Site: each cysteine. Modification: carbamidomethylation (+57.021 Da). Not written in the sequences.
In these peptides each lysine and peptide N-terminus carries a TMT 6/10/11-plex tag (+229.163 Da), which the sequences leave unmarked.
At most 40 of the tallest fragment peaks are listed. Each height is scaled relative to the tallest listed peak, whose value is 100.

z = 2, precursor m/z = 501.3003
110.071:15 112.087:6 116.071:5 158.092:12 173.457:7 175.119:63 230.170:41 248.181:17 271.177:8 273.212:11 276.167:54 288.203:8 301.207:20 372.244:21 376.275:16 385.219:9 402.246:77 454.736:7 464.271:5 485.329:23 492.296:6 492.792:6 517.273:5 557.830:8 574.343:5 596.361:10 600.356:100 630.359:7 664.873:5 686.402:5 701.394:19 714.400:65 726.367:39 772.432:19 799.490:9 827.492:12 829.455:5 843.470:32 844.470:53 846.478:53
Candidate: AALDNLR (firm, 99%)
Mods: only the fixed ones | Chemical formula: C40[13C]4H77N12[15N]O13 | Precursor error: -0.8 ppm | Order not fixed by the main ion series: none
Assignments:
* 112.087 = imm R-NH3
* 158.092 = y1-NH3
* 175.119 = y1
* 230.170 = whole tag
* 271.177 = y2-NH3
* 273.212 = a1
* 288.203 = y2
* 301.207 = b1
* 372.244 = b2
* 385.219 = y3-NH3
* 402.246 = y3
* 485.329 = b3
* 492.296 = prec-H2O^2
* 492.792 = prec-NH3^2
* 517.273 = y4
* 600.356 = b4
* 630.359 = y5
* 686.402 = a5
* 701.394 = y6
* 714.400 = b5

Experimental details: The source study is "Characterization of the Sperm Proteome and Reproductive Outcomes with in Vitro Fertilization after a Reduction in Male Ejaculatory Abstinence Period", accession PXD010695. The origin of the sample is Homo sapiens. Experimental condition: material: sperm from semen; clinical group: normal. Enzymatic digestion was performed using trypsin. The peptide ions were fragmented by HCD; the mass spectrometer was Orbitrap Fusion.